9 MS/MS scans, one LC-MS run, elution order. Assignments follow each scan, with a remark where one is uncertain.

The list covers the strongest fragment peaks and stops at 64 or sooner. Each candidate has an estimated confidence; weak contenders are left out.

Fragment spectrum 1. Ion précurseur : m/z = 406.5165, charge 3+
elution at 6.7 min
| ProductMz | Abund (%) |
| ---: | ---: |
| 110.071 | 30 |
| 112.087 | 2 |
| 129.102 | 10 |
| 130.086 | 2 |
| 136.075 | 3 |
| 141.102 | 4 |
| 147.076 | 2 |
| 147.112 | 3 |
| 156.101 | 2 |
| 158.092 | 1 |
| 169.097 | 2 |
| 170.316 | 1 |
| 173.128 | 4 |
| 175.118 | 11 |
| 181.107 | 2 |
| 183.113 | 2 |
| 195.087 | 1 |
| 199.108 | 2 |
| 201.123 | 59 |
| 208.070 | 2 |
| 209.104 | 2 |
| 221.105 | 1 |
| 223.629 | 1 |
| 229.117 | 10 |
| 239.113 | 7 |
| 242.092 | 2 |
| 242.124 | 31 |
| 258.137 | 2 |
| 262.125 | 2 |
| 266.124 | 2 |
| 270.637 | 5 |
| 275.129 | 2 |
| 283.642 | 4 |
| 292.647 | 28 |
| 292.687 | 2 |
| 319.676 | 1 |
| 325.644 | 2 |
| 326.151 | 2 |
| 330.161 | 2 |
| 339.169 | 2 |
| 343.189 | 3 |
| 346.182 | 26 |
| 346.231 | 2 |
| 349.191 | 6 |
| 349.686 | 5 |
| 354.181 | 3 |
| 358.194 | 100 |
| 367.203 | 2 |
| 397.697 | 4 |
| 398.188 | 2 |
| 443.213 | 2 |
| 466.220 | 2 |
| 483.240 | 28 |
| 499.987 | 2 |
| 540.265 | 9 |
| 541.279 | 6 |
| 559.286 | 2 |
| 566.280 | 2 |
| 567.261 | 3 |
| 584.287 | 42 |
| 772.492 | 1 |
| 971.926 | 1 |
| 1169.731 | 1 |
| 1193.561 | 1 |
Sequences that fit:
#1 HAASC[+71.0371]HPMHR: 0.90
Protein match: DNA topoisomerase 3-beta-1 (TOP3B, O95985)
Location: 815-824
Peaks accounted for:
ion	m/z
y(1)	175.118
y(3)	443.213
y(4)	540.265
y(4)^2+	270.637
y(5)^2+	339.169
b(2)	209.104
y(1)-NH3	158.092
b(3)-H2O	262.125
a(2)	181.107
Imm-H	110.071
Imm-R-NH3	112.087
Likely interfering peptide: DITHGNR (2+, m/z 406.70): b(2) 229.117, b(3) 330.161, y(3) 346.182, y(4) 483.240, y(5) 584.287

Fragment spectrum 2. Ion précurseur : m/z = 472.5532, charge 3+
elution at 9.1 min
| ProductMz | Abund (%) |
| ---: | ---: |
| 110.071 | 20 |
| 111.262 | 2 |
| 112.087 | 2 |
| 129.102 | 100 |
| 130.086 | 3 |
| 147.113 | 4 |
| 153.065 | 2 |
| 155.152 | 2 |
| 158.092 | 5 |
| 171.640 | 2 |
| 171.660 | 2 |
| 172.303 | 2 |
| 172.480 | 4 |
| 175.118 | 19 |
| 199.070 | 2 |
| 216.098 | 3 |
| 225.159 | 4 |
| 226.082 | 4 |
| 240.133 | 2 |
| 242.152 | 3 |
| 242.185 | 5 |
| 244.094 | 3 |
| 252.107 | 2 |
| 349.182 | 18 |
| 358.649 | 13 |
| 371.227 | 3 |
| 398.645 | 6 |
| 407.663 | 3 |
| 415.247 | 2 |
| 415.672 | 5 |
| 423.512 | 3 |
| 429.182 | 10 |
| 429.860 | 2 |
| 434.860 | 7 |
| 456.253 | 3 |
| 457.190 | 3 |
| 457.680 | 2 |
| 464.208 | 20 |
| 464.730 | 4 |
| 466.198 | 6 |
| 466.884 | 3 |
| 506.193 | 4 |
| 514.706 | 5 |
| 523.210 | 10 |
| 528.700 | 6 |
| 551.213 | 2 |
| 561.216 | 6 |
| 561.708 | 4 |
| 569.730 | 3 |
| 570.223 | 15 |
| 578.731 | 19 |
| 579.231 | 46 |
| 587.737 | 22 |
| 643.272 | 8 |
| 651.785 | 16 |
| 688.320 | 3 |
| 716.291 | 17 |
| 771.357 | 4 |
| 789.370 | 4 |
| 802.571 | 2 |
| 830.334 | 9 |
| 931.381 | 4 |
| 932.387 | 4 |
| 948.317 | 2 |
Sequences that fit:
#1 LKENTNHDDSSR: 0.99
Modifications: none
Matched intensity: 56%
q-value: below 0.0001
Protein match: Chromodomain-helicase-DNA-binding protein 1 (CHD1, O14646)
Location: 1530-1541
Peaks accounted for:
ion	m/z
y(1)	175.118
y(3)	349.182
y(4)	464.208
y(5)	579.231
y(6)	716.291
y(6)^2+	358.649
y(7)	830.334
y(7)^2+	415.672
y(8)	931.381
y(8)^2+	466.198
y(9)^2+	523.210
y(10)^2+	587.737
y(11)^2+	651.785
y(11)^3+	434.860
b(2)	242.185
b(3)	371.227
y(1)-NH3	158.092
y(8)-H2O^2+	457.190
y(8)-NH3^2+	457.680
y(9)-NH3^2+	514.706
y(10)-H2O^2+	578.731
y(11)-NH3^2+	643.272
b(2)-NH3	225.159
int. NT	216.098
int. NH	252.107
Imm-H	110.071
Imm-R-NH3	112.087
y(8) 13C	932.387

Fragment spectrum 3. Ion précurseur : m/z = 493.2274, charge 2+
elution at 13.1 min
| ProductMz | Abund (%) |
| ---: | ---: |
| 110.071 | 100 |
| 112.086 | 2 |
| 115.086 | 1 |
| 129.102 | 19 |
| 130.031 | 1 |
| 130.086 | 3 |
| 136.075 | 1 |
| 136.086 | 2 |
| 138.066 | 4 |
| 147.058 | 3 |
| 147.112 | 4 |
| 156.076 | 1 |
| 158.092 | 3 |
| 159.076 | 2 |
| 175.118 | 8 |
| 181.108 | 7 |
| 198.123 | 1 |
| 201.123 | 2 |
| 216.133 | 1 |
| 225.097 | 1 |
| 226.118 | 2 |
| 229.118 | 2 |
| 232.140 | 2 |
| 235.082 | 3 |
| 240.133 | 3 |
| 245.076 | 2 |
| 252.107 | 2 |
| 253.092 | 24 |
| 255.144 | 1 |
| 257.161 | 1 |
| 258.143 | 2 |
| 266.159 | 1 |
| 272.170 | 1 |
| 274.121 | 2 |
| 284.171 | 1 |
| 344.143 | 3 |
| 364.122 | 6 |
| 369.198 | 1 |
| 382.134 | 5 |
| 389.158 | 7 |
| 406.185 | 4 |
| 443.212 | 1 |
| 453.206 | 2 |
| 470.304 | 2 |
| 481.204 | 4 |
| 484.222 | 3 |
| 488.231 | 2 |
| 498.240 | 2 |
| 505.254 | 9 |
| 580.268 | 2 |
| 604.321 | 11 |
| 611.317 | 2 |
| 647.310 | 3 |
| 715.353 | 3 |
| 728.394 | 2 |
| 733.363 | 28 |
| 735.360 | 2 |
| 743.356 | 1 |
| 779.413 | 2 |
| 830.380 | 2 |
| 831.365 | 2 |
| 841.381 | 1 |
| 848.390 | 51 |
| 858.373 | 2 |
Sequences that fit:
#1 HDEVVC[+71.0371]GR: 0.90
Protein match: Serine/threonine-protein kinase RIO3 (RIOK3, O14730)
Location: 166-173
Peaks accounted for:
ion	m/z
y(1)	175.118
y(2)	232.140
y(3)	406.185
y(4)	505.254
y(5)	604.321
y(6)	733.363
y(7)	848.390
b(2)	253.092
b(3)	382.134
b(4)	481.204
b(5)	580.268
y(1)-NH3	158.092
y(3)-NH3	389.158
y(4)-NH3	488.231
y(6)-H2O	715.353
y(7)-H2O	830.380
y(7)-NH3	831.365
b(2)-H2O	235.082
b(3)-H2O	364.122
a(2)	225.097
a(4)	453.206
p-H2O^2+	484.222
int. EV-CO	201.123
int. EV	229.118
int. DE	245.076
int. VC[+71.0371]	274.121
int. DEV	344.143
int. DEVV	443.212
Imm-H	110.071
Imm-R-NH3	112.086

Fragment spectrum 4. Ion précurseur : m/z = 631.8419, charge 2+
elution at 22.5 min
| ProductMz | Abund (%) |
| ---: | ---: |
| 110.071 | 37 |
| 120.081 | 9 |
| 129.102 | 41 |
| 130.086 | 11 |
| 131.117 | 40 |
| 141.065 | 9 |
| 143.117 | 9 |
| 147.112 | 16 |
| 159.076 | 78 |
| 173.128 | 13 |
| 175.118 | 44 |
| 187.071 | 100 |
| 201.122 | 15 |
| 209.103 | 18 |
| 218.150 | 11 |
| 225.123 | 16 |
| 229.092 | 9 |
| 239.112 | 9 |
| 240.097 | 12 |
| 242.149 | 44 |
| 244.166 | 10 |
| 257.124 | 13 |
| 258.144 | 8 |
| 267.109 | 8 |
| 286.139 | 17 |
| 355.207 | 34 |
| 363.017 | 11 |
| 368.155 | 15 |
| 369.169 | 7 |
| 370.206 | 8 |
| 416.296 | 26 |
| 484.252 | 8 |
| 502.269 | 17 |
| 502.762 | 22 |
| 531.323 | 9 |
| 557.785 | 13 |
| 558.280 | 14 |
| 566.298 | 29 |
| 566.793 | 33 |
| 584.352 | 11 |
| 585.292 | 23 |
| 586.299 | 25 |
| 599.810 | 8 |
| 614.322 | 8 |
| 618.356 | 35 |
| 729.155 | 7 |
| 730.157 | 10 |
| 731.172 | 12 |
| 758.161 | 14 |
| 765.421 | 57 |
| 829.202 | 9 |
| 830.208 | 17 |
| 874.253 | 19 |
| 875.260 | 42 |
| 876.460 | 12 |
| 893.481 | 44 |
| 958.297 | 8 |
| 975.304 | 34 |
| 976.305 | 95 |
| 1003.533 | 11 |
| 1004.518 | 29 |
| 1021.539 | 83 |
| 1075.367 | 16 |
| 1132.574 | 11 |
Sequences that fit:
#1 IQQQFSDLKR: 0.99
Modifications: none
Matched intensity: 36%
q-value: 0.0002
Protein match: Pre-mRNA-processing factor 6 (PRPF6, O94906)
Location: 138-147
Peaks accounted for:
ion	m/z
y(1)	175.118
y(3)	416.296
y(4)	531.323
y(5)	618.356
y(6)	765.421
y(7)	893.481
y(8)	1021.539
b(2)	242.149
b(3)	370.206
y(7)-NH3	876.460
y(8)-H2O	1003.533
y(8)-NH3	1004.518
y(8)-H2O^2+	502.269
y(8)-NH3^2+	502.762
y(9)-NH3	1132.574
y(9)-H2O^2+	566.298
y(9)-NH3^2+	566.793
b(2)-NH3	225.123
Imm-F	120.081

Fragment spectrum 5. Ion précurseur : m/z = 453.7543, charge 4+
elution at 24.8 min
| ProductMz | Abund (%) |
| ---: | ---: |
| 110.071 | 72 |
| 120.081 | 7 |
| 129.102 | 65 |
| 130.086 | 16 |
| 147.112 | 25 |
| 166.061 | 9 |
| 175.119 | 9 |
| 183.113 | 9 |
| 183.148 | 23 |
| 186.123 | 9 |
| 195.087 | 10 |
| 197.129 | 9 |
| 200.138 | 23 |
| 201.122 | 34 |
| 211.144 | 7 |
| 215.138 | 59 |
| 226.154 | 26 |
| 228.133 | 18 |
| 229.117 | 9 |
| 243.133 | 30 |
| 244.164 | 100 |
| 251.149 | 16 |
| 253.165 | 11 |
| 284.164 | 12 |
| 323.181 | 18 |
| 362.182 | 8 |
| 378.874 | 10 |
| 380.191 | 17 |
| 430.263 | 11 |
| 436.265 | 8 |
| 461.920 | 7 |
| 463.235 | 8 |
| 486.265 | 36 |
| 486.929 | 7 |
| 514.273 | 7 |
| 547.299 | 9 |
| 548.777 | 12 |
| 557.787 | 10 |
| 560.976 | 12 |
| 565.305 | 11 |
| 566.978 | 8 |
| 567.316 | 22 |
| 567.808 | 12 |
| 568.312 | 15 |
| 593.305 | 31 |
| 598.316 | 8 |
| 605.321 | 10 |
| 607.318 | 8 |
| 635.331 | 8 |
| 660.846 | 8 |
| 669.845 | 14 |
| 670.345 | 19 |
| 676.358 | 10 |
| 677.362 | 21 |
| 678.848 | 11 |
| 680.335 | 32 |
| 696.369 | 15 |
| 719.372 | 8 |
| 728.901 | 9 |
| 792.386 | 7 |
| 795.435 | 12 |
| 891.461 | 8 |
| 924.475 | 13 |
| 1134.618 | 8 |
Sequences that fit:
#1 IELHGKPIEVEHSVPK: 0.99
Modifications: none
Matched intensity: 67%
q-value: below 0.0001
Protein match: Insulin-like growth factor 2 mRNA-binding protein 3 (IGF2BP3, O00425)
Location: 61-76
Peaks accounted for:
ion	m/z
y(1)	147.112
y(2)	244.164
y(4)	430.263
y(5)	567.316
y(5)^2+	284.164
y(6)	696.369
y(7)	795.435
y(8)	924.475
y(10)	1134.618
y(10)^2+	567.808
y(10)^3+	378.874
y(13)^2+	728.901
y(13)^3+	486.265
y(15)^3+	566.978
b(2)	243.133
y(1)-H2O	129.102
y(1)-NH3	130.086
y(2)-H2O	226.154
a(2)	215.138
int. PI-CO	183.148
int. GK	186.123
int. HG	195.087
int. VP	197.129
int. EV-CO	201.122
int. PI	211.144
int. EV	229.117
int. LH	251.149
int. HGK	323.181
int. ELH-H2O	362.182
int. ELH	380.191
int. LHGK	436.265
Imm-H	110.071
y(10)^2+ 13C	568.312

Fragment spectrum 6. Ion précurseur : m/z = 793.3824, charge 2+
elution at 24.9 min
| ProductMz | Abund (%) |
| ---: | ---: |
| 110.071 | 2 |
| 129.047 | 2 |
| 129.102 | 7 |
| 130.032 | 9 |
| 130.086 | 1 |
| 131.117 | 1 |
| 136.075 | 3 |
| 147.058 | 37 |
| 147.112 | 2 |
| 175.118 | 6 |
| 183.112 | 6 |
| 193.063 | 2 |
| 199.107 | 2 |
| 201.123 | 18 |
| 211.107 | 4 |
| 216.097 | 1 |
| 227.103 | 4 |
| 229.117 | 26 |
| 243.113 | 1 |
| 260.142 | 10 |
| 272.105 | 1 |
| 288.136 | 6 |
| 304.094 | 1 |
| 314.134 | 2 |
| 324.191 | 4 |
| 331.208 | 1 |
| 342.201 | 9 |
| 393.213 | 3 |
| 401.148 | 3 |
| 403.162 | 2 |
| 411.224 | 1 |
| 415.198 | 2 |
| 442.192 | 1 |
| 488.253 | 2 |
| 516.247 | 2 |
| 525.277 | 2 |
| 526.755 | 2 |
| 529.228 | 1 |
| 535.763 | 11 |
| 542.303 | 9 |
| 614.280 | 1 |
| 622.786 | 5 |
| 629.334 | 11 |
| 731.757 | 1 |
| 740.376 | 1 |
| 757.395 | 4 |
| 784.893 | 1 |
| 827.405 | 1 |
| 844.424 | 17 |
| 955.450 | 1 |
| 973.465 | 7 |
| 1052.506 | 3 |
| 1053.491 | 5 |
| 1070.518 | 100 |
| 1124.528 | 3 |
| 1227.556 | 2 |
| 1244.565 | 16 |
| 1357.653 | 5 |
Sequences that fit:
#1 EVLC[+71.0371]PESQSPNGVR: 0.90
Protein match: Ribosomal RNA processing protein 1 homolog B (RRP1B, Q14684)
Location: 152-165
Peaks accounted for:
ion	m/z
y(1)	175.118
y(3)	331.208
y(5)	542.303
y(6)	629.334
y(7)	757.395
y(8)	844.424
y(9)	973.465
y(10)	1070.518
y(10)^2+	535.763
y(11)	1244.565
y(11)^2+	622.786
y(12)	1357.653
b(2)	229.117
b(3)	342.201
b(4)	516.247
y(5)-NH3	525.277
y(8)-NH3	827.405
y(9)-H2O	955.450
y(10)-H2O	1052.506
y(10)-NH3	1053.491
y(10)-H2O^2+	526.755
b(2)-H2O	211.107
b(3)-H2O	324.191
a(2)	201.123
a(4)	488.253
int. PE-CO	199.107
int. SQ	216.097
int. PE	227.103
int. LC[+71.0371]-CO	260.142
int. C[+71.0371]P	272.105
int. LC[+71.0371]	288.136
int. PES	314.134
int. C[+71.0371]PE	401.148
int. PESQ	442.192

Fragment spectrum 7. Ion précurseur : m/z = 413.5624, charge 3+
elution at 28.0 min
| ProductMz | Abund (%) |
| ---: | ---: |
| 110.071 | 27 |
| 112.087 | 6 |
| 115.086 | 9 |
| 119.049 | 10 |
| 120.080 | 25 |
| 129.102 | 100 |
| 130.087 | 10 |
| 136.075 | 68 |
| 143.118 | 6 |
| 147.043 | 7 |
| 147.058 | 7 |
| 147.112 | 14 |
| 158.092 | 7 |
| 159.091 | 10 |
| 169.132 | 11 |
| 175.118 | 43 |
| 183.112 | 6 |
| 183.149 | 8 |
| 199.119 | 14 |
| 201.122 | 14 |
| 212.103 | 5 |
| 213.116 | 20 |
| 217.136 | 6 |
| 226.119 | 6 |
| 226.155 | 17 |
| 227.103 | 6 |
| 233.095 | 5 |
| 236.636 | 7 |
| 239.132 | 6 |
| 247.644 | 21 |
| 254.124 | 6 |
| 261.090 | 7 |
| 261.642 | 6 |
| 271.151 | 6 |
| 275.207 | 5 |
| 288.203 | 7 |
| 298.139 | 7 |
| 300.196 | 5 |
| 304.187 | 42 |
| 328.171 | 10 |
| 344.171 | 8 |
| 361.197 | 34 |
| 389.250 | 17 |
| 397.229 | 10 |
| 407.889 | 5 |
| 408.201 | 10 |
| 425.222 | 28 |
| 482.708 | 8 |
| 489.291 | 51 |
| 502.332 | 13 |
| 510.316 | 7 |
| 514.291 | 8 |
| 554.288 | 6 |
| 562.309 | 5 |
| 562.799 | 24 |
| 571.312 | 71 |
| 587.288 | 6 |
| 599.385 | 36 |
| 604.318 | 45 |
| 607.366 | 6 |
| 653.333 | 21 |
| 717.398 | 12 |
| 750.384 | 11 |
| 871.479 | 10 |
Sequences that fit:
#1 LFFNIDDVKK: 0.70
#2 TVFIPYENKK: 0.05
#3 none of these: 0.25
The evidence is split between these peptides.
Peaks accounted for, taking the likeliest candidate:
ion	m/z
y(1)	147.112
y(2)	275.207
y(5)	604.318
b(6)	750.384
y(1)-H2O	129.102
y(1)-NH3	130.087
y(9)-H2O^2+	554.288
p-NH3^3+	407.889
Imm-F	120.080

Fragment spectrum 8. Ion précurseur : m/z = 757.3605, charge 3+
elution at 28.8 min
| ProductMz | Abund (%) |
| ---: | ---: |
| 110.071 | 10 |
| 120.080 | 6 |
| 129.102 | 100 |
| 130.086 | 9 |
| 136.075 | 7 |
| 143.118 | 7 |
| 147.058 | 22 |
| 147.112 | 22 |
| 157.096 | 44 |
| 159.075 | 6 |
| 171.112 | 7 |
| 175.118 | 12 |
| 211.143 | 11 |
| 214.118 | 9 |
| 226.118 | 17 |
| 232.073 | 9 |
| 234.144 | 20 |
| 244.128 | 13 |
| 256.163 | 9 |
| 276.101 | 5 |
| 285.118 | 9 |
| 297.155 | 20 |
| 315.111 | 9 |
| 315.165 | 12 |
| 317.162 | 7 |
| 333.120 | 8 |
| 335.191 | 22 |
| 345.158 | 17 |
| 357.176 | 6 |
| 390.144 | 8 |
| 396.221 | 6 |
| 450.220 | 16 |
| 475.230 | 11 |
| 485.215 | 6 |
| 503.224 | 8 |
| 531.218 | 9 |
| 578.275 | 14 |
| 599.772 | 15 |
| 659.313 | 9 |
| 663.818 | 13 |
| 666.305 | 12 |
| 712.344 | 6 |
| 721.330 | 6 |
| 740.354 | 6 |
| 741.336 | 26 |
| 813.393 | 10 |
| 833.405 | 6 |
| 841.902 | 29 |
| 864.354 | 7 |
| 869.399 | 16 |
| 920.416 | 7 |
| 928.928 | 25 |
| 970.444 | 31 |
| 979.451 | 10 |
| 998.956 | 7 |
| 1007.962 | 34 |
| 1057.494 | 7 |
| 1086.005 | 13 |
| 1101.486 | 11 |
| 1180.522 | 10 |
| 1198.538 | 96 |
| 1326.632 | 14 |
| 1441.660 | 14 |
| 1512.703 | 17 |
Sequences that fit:
#1 VGVGTC[+71.0371]GIADKPMTQYQDTSK: 0.90
Protein match: Survival of motor neuron-related-splicing factor 30 (SMNDC1, O75940)
Location: 209-229
Peaks accounted for:
ion	m/z
y(1)	147.112
y(2)	234.144
y(3)	335.191
y(4)	450.220
y(5)	578.275
y(6)	741.336
y(7)	869.399
y(8)	970.444
y(9)	1101.486
y(10)	1198.538
y(10)^2+	599.772
y(11)	1326.632
y(11)^2+	663.818
y(12)	1441.660
y(12)^2+	721.330
y(13)	1512.703
y(14)^2+	813.393
y(15)^2+	841.902
y(16)^2+	928.928
y(17)^2+	979.451
y(18)^2+	1007.962
y(19)^2+	1057.494
y(20)^2+	1086.005
b(2)	157.096
b(3)	256.163
y(1)-NH3	130.086
y(10)-H2O	1180.522
y(16)-NH3^2+	920.416
y(18)-H2O^2+	998.956
b(5)-H2O	396.221
a(2)	129.102
int. GI-CO	143.118
int. GT	159.075
int. GI	171.112
int. GVG	214.118
int. C[+71.0371]G	232.073
int. DK	244.128
int. TC[+71.0371]	276.101
int. GTC[+71.0371]-H2O	315.111
int. ADK	315.165
int. GTC[+71.0371]	333.120
int. C[+71.0371]GI	345.158
int. GIAD	357.176
int. GTC[+71.0371]G	390.144
Imm-Y	136.075

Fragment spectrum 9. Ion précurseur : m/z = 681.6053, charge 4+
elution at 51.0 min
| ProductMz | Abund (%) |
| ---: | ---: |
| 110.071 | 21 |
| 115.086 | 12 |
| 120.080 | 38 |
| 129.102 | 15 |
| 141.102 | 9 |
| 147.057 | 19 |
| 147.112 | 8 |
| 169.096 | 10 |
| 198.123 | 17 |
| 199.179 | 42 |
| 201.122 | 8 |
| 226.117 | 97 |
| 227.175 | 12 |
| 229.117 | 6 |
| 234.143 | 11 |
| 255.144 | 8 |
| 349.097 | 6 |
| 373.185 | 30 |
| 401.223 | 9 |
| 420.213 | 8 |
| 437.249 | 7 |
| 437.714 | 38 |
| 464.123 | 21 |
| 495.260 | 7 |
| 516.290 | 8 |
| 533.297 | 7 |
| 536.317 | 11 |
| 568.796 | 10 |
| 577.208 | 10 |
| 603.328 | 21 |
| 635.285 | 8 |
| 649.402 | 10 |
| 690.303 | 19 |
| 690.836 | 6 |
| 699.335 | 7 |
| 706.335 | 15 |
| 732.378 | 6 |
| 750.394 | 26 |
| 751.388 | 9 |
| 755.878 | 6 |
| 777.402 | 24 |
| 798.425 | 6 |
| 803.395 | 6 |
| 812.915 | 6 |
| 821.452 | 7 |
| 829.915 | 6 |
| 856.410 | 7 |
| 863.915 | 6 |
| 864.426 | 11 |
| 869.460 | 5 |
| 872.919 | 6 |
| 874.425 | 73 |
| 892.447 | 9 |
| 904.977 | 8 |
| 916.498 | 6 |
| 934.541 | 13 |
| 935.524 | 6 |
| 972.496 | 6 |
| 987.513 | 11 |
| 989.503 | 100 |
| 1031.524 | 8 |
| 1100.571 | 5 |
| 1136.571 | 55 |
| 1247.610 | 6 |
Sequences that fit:
#1 LIC[+71.0371]C[+71.0371]DILDVLDKHLIPAANTGESK: 0.90
Protein match: 14-3-3 protein epsilon (YWHAE, P62258)
Location: 95-118
Peaks accounted for:
ion	m/z
y(1)	147.112
y(2)	234.143
y(4)	420.213
y(7)	706.335
y(9)	874.425
y(9)^2+	437.714
y(10)	987.513
y(17)^3+	603.328
b(2)	227.175
b(3)	401.223
b(5)	690.303
b(6)	803.395
y(1)-H2O	129.102
y(9)-H2O	856.410
y(14)-NH3^2+	732.378
b(15)-H2O^2+	916.498
a(2)	199.179
int. IC[+71.0371]C[+71.0371]D	577.208
Imm-H	110.071

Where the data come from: The sample derives from Homo sapiens. The study looks for interaction partners that may mediate oncogenesis driven by the FGFR3-TACC3 fusion in lung cancer. FLAG immunoprecipitates from A549 cells expressing FGFR3 or one of two FGFR3-TACC3 fusion variants (FTS, FTL) were analysed by label-free quantitative proteomics. Recorded for this sample: strain: A549; material: cell lysate immunoprecipitate; genotype: FGFR3 overexpression; extract: anti-FLAG immunoprecipitation. Digest: trypsin. The instrument in this experiment was Orbitrap Exploris 480; ions were fragmented by HCD.